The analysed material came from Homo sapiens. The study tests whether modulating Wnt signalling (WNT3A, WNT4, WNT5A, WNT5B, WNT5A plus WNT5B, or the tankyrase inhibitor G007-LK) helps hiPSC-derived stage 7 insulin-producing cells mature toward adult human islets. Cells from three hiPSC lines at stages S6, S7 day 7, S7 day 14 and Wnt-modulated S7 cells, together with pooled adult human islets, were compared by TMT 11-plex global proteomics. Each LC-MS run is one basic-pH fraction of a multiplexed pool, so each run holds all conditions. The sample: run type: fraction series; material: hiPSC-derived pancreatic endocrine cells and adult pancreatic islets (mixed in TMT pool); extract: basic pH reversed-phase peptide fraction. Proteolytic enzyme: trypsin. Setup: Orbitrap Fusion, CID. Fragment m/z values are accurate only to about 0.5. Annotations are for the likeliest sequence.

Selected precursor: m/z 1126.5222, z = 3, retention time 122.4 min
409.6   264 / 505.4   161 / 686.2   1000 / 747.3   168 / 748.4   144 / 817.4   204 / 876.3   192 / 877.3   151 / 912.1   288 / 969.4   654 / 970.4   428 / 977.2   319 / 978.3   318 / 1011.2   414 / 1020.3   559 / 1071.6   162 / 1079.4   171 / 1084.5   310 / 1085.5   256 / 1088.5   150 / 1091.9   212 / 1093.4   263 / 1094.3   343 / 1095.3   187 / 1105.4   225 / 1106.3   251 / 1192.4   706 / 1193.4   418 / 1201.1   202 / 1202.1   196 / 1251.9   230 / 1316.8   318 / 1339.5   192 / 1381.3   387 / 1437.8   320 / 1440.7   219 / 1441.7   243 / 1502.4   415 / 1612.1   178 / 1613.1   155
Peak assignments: 409.6: b3^2, 505.4: y2, 686.2: b7^2, 747.3: y4, 817.4: b3, 876.3: y5, 912.1: b10^2, 969.4: b11^2, 977.2: y6, 1020.3: b12^2, 1084.5: b13-18^2, 1088.5: y7-17, 1093.4: b13^2, 1105.4: y7, 1192.4: y8, 1193.4: y8+i, 1201.1: b15^2, 1251.9: b16^2, 1339.5: y9, 1440.7: y10, 1441.7: y10+i
Best candidate: (+229.16)-K(+229.16)DDFMC(+57.02)DYC(+57.02)EDTFSQTEELEK(+229.16)
ID confidence: 0.99
Chemical formula: C136[13C]12H224N29[15N]3O51S3; Calculated mass: 3376.5394 Da; Precursor error: +1.6 ppm; Bonds covered: 11 of 20; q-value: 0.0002; Species: Homo sapiens; Residues the ladder does not order: K1-D3, F4-D7, Y8-E10, E18-L19, E20-K21